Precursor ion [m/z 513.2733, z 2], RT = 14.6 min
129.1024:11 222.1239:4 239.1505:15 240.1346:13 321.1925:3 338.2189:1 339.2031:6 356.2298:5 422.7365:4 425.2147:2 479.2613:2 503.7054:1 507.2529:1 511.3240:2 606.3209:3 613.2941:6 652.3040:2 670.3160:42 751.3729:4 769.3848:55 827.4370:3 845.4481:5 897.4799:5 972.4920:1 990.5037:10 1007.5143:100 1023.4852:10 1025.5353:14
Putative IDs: {"QKVGTSSRY": "99%"}
Theoretical neutral mass: 1024.5302 Da
Precursor error: +1.8 ppm
Share of listed intensity explained: 54%
Organism: Homo sapiens
Assignments:
769.3848 → y7
670.3160 → y6
239.1505 → b2-H2O
1025.5353 → precursor
240.1346 → b2-NH3
339.2031 → b3-NH3
613.2941 → y5
897.4799 → y8
356.2298 → b3
422.7365 → b8(2+)
751.3729 → y7-H2O
827.4370 → b8-NH3
425.2147 → y3
652.3040 → y6-H2O
338.2189 → b3-H2O

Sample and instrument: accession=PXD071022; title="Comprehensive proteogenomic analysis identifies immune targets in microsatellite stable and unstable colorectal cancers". The sample was obtained from Homo sapiens. Sample details: material: primary tumor tissue (colon); clinical group: colorectal adenocarcinoma; extract: HLA class I peptides (W6/32 immunoprecipitation). The spectra come from peptides that were not subjected to protease digestion. Data acquired on Orbitrap Ascend.